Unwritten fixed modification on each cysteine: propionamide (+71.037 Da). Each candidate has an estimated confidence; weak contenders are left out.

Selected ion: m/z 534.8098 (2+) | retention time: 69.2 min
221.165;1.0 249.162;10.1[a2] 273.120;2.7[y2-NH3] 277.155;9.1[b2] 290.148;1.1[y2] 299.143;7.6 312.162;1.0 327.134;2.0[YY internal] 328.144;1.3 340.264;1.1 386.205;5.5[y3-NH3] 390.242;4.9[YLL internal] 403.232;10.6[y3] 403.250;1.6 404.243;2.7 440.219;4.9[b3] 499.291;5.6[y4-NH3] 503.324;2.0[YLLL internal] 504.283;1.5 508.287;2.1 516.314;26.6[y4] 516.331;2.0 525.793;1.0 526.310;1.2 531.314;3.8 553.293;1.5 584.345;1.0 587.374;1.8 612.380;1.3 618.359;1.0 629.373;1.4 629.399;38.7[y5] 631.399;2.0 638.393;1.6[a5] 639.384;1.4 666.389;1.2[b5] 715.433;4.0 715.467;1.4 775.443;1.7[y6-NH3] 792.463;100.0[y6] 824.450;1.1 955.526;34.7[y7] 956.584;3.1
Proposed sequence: IYYLLLDR
Probability: 99%
Close rivals: -
Chemical formula: C52H81N11O13
Explained intensity: 84%
Backbone bonds with an ion: 6 of 7
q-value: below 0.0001
Taxon: Homo sapiens

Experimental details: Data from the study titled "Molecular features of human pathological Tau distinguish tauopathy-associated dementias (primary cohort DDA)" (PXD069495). The sample under study is from Homo sapiens. Experimental condition: material: cerebral cortex; clinical group: chronic traumatic encephalopathy; extract: sarkosyl-insoluble fraction. Protease used: trypsin. MS instrument: timsTOF Pro.